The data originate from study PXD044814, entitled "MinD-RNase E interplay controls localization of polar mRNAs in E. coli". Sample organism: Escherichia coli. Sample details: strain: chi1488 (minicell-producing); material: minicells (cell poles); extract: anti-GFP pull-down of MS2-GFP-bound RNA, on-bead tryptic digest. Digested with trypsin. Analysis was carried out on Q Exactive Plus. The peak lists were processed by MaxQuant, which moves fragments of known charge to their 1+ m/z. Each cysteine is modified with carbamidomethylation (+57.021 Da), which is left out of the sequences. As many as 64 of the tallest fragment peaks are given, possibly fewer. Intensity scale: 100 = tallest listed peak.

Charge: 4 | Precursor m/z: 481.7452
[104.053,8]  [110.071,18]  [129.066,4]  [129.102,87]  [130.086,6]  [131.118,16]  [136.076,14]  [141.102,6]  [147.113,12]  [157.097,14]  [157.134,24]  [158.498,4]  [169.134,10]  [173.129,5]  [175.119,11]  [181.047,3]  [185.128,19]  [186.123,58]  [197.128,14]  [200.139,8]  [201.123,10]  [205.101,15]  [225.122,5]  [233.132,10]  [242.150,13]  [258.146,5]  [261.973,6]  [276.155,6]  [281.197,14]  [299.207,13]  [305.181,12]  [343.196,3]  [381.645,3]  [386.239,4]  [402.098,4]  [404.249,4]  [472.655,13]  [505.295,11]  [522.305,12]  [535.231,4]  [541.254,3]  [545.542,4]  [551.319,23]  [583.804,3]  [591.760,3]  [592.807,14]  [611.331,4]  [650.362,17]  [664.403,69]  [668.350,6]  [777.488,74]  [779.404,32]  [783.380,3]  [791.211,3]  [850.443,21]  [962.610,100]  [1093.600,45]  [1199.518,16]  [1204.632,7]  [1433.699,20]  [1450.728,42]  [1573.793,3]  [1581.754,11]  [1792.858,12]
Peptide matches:
- IQTMDNQADRFVTKEK (99%)
Formula: C81H134N24O28S | Mass error: -0.2 ppm | Precursor neutral mass: 1922.952 Da | Stretches of unproven order: I1-Q2, A8-V12
Fragment matches:
m/z 104.053: immonium M
m/z 129.102: y1-H2O
m/z 130.086: y1-NH3
m/z 147.113: y1
m/z 225.122: b2-NH3
m/z 242.150: b2
m/z 258.146: y2-H2O
m/z 276.155: y2
m/z 343.196: b3
m/z 386.239: y3-H2O
m/z 404.249: y3
m/z 505.295: y4
m/z 611.331: y10++
m/z 668.350: y11++
m/z 1093.600: y9
m/z 1204.632: y10-NH3
m/z 1433.699: y12-NH3
m/z 1450.728: y12
m/z 1581.754: y13
m/z 1792.858: y15-H2O